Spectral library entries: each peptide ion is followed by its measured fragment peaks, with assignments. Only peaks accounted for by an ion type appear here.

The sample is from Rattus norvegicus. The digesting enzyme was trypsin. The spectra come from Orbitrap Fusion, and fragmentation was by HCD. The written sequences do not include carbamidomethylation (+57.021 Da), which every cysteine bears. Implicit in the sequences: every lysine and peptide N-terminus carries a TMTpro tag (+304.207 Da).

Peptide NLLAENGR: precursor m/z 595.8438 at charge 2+
158.092 0.33 <y1-NH3>, 175.119 0.58 <y1>, 201.087 0.08 <int. AE>, 215.114 0.10 <y2-NH3>, 232.140 0.20 <y2>,
305.214 0.20 <whole tag>, 329.157 0.37 <y3-NH3>, 346.183 1.00 <y3>, 419.257 0.56 <b1>, 475.226 0.11 <y4>,
504.346 0.17 <a2>, 529.236 0.09 <y5-NH3>, 532.341 0.76 <b2>, 546.263 0.25 <y5>, 587.330 0.09 <parent-NH3²⁺>,
645.425 0.56 <b3>, 659.347 0.25 <y6>, 716.462 0.36 <b4>, 772.431 0.26 <y7>, 845.504 0.20 <b5>
Estimated probability: 99%

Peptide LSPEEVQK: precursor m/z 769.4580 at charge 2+
227.103 0.07 <int. PE>, 305.214 0.70 <whole tag>, 356.145 0.15 <int. PEE>, 390.304 0.35 <a1>, 418.299 1.00 <b1>,
443.178 0.12 <int. SPEE>, 451.320 0.69 <y1>, 455.214 0.08 <int. PEEV>, 477.335 0.12 <a2>, 487.320 0.09 <b2-H2O>,
505.331 0.77 <b2>, 562.352 0.11 <y2-NH3>, 579.379 0.42 <y2>, 678.447 0.30 <y3>, 731.426 0.20 <b4>,
760.451 0.07 <parent-H2O²⁺>, 807.489 0.12 <y4>, 832.475 0.07 <a5>, 860.468 0.42 <b5>, 959.536 0.29 <b6>,
1033.585 0.50 <y6>, 1087.596 0.13 <b7>, 1120.615 0.29 <y7>
Estimated probability: 99%

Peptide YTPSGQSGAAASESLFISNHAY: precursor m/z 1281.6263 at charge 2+
181.108 0.11 <int. HA-CO>, 209.103 0.39 <int. HA>, 252.109 0.21 <int. NH>, 305.214 0.27 <whole tag>, 321.130 0.15 <int. SNH-H2O>,
323.146 0.11 <int. NHA>, 339.141 0.31 <int. SNH>, 370.172 0.09 <int. PSGQ>, 390.177 0.45 <y3>, 410.178 0.24 <int. SNHA>,
440.283 0.38 <a1>, 468.277 1.00 <b1>, 504.220 0.12 <y4>, 541.330 0.18 <a2>, 551.315 0.07 <b2-H2O>,
569.325 0.97 <b2>, 574.225 0.08 <y5-NH3>, 591.251 0.22 <y5>, 704.336 0.11 <y6>, 753.409 0.15 <b4>,
810.431 0.10 <b5>, 851.403 0.08 <y7>, 938.489 0.24 <b6>, 1025.521 0.09 <b7>, 1153.580 0.16 <b9>,
1224.616 0.16 <b10>, 1295.652 0.12 <b11>
Estimated probability: 99%